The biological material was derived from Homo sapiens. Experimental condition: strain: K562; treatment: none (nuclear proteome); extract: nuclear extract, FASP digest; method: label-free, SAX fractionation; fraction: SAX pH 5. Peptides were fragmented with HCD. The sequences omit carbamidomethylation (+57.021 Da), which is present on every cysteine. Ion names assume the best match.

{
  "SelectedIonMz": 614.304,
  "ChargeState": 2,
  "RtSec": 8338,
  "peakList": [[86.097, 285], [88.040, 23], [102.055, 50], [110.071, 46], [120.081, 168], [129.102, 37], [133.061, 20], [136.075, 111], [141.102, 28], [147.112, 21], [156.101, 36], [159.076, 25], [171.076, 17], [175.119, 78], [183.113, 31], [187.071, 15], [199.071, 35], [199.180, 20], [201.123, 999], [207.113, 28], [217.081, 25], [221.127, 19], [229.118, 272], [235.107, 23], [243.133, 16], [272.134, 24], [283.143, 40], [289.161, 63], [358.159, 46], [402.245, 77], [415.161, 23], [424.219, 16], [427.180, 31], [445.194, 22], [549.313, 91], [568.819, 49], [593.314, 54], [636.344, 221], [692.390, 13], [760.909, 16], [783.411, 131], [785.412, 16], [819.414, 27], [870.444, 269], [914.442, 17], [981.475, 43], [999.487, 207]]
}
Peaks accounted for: 175.119 [y1], 289.161 [y2], 402.245 [y3], 549.313 [y4], 636.344 [y5], 783.411 [y6], 870.444 [y7], 999.487 [y8], 229.118 [b2], 358.159 [b3], 445.194 [b4], 272.134 [y2-NH3], 981.475 [y8-H2O], 427.180 [b4-H2O], 88.040 [a1], 201.123 [a2], 199.071 [int ES-H2O], 207.113 [int SF-CO], 217.081 [int ES], 235.107 [int SF], 243.133 [int IE], 86.097 [imm(L/I)], 102.055 [imm(E)], 120.081 [imm(F)]
Possible identities:
  DIESFSFLNR [99%]
Calculated mass: 1226.5932 Da
Source protein: RuvB-like 2 (RUVBL2, Q9Y230)
Neutral mass: 1226.593 Da
Order taken from the database: D1-I2